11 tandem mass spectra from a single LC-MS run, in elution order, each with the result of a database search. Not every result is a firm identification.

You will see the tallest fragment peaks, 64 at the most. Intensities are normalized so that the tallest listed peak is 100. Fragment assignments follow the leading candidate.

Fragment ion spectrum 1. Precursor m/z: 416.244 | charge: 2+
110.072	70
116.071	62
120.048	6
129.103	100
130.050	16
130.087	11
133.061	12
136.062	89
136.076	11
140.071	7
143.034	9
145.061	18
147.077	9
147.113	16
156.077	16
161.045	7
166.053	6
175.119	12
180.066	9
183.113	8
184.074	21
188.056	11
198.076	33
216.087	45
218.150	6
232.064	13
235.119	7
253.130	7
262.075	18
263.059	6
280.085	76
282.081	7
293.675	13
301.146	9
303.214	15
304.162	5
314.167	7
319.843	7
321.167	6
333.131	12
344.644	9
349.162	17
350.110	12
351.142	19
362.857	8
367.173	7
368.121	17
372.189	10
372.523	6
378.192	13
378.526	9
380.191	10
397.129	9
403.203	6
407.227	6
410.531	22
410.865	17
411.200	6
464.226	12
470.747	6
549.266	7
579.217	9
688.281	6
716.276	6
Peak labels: -
Plausible peptides: no peptide assigned

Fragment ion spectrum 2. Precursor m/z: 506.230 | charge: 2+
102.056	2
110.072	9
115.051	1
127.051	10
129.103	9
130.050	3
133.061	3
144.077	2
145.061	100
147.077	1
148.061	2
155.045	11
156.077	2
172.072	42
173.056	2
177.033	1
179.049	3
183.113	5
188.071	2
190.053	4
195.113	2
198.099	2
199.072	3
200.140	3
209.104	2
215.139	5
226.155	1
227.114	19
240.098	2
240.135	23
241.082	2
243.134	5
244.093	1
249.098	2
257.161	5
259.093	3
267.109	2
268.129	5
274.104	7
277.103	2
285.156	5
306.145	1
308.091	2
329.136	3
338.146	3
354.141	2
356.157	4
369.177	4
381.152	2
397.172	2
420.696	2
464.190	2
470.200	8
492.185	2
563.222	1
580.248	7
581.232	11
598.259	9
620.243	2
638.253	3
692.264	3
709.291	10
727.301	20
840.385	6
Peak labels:
227.114	y2 +HA
356.157	y3 +E
470.200	y4 +N
598.259	y5 +Q
727.301	y6 +E
840.385	y7 +I
420.696	y7²⁺
172.072	b2 +GN
285.156	b3 +I
209.104	y2-H2O
338.146	y3-H2O
580.248	y5-H2O
581.232	y5-NH3
709.291	y6-H2O
155.045	b2-NH3
268.129	b3-NH3
397.172	b4-NH3
144.077	a2
257.161	a3
215.139	internal IE-CO
243.134	internal IE
244.093	internal NE
249.098	internal EH-H2O
267.109	internal EH
381.152	internal NEH
102.056	immonium E
110.072	immonium H
Plausible peptides:
#1 GNIEQNEHA | 0.99
Bond coverage: 6 of 8

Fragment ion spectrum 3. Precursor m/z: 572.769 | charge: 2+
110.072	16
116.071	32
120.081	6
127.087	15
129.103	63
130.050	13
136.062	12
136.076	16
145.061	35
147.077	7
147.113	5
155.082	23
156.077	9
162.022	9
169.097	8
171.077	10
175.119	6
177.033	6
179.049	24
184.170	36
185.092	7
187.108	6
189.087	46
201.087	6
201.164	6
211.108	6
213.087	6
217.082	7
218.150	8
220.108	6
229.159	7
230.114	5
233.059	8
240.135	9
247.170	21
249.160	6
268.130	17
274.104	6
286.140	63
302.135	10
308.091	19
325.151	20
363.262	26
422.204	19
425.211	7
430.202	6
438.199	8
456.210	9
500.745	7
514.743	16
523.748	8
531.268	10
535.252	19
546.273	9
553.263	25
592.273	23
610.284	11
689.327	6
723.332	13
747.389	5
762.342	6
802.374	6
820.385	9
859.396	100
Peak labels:
147.077	y1 +Q
456.210	y4 +PDP
553.263	y5 +P
610.284	y6 +G
535.252	b4
592.273	b5 +G
689.327	b6 +P
130.050	y1-NH3
438.199	y4-H2O
136.076	immonium Y
Plausible peptides:
#1 KDYQGPPDPQ | 0.75
#2 none of these | 0.25

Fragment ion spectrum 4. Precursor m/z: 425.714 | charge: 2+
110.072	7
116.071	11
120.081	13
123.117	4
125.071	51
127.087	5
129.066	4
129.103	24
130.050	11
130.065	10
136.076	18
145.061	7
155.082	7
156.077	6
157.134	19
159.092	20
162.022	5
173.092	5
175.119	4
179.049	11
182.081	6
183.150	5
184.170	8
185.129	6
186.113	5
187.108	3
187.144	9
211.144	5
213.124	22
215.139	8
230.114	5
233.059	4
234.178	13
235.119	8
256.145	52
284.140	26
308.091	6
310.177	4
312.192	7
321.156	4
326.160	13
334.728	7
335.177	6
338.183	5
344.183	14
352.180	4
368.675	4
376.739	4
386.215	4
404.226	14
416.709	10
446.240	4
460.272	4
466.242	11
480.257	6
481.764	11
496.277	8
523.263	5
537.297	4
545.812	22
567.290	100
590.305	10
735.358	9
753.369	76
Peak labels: -
Plausible peptides: unidentified

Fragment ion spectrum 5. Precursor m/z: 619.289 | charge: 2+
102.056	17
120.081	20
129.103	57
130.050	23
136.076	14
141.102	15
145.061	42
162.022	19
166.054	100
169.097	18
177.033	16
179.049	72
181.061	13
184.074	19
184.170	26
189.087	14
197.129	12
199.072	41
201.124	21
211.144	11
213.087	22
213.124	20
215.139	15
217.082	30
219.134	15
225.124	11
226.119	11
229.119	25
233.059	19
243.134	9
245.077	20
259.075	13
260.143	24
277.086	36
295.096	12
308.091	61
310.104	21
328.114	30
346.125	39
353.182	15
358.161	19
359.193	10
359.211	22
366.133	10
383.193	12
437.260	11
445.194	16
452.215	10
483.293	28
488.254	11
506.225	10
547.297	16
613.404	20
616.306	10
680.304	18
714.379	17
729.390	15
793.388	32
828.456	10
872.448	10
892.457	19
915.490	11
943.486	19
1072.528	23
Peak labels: -
Plausible peptides: no reliable match

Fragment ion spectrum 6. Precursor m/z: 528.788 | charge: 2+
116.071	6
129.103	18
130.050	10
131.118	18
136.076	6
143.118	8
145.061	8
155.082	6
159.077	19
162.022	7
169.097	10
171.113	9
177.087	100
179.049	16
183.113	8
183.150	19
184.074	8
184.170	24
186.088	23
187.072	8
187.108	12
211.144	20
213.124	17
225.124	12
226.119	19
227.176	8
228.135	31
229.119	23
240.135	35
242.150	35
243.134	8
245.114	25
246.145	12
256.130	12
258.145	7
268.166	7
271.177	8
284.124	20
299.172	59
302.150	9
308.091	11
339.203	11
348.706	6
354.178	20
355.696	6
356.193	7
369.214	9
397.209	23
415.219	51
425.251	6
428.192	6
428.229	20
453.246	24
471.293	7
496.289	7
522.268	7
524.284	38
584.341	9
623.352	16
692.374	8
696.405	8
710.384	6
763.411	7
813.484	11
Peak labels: -
Plausible peptides: unidentified

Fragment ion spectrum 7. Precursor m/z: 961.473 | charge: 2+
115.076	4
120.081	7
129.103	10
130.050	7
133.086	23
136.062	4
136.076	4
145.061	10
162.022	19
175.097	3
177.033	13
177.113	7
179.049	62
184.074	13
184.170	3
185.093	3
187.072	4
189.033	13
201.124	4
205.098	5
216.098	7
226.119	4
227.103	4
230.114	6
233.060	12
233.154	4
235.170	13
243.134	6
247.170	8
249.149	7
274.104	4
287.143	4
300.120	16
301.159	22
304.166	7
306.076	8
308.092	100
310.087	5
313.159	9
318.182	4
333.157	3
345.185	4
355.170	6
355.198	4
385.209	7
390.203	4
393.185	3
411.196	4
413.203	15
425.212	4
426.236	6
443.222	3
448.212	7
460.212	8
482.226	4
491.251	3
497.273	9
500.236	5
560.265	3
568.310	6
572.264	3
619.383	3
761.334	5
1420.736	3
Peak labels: -
Plausible peptides: no reliable match

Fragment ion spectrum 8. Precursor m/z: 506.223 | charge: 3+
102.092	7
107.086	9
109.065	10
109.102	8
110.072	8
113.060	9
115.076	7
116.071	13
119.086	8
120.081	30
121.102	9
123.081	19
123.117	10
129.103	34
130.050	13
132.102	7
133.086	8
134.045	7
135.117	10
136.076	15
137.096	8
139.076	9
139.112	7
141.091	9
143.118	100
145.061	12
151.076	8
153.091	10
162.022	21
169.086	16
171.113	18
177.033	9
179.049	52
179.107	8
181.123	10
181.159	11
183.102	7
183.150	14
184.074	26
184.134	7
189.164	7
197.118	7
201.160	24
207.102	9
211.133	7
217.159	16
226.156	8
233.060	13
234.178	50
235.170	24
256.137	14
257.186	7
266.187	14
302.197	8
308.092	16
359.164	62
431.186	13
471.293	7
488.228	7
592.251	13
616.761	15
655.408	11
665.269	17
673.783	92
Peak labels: -
Plausible peptides: no peptide assigned

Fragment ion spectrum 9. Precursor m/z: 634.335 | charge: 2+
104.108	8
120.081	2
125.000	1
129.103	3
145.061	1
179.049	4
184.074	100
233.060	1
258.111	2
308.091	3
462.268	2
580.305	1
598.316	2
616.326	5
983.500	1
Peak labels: -
Plausible peptides: unidentified

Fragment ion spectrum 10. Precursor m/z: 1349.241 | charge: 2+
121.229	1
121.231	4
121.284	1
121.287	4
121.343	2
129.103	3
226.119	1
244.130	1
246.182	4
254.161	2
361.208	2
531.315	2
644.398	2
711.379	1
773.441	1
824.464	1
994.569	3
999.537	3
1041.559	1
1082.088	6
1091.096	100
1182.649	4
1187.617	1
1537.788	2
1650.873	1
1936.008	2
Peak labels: -
Plausible peptides: unknown

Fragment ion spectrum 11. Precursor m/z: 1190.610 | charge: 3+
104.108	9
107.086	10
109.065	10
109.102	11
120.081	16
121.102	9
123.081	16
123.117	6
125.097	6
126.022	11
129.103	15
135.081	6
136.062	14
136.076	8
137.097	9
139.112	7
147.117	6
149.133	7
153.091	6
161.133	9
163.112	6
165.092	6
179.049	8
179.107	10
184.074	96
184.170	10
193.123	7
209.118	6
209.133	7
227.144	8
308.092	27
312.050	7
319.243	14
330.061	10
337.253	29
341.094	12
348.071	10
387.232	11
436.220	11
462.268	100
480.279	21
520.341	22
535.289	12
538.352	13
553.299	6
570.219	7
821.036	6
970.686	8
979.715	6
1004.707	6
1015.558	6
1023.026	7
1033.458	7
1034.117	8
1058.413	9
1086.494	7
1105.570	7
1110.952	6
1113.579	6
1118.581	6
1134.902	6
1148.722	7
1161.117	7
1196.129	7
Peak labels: -
Plausible peptides: not identified

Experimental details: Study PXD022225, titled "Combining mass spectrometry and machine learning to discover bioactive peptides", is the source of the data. Organism of origin: Mus musculus. Data were acquired on peptides that had not been treated with a protease. Tandem mass spectra were obtained by HCD.